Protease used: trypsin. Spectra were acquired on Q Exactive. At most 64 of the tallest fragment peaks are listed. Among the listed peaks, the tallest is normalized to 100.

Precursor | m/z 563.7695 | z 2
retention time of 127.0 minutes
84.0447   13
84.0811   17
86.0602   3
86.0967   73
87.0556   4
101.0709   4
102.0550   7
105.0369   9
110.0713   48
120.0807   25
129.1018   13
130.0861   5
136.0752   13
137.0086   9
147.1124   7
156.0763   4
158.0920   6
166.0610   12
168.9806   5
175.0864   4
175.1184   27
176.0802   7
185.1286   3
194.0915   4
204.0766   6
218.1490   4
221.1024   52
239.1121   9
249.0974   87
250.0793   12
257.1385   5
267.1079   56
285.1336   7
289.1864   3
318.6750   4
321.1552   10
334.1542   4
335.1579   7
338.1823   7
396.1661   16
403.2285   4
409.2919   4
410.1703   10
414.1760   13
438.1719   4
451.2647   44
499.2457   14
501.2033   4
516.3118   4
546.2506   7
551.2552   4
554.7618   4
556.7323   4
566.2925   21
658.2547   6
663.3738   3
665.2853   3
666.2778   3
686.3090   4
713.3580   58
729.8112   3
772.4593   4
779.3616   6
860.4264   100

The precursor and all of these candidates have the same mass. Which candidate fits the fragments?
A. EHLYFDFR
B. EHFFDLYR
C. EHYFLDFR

B (EHFFDLYR). Matched fragment ions of the b and y series: 4 for A, 9 for B and 4 for C.

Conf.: 99%
Matched peaks:
84.0447	Imm-E-18
86.0967	Imm-L/I
102.0550	a1
110.0713	Imm-H
120.0807	Imm-F
136.0752	Imm-Y
158.0920	y1-17
175.1184	y1
239.1121	a2
249.0974	b2-18
257.1385	internal-HF-28
267.1079	b2
285.1336	internal-HF
321.1552	y2-17
338.1823	y2
396.1661	b3-18
410.1703	internal-FFD
414.1760	b3
451.2647	y3
499.2457	y7^2+
554.7618	prec-18^2+
566.2925	y4
658.2547	b5-18
713.3580	y5
860.4264	y6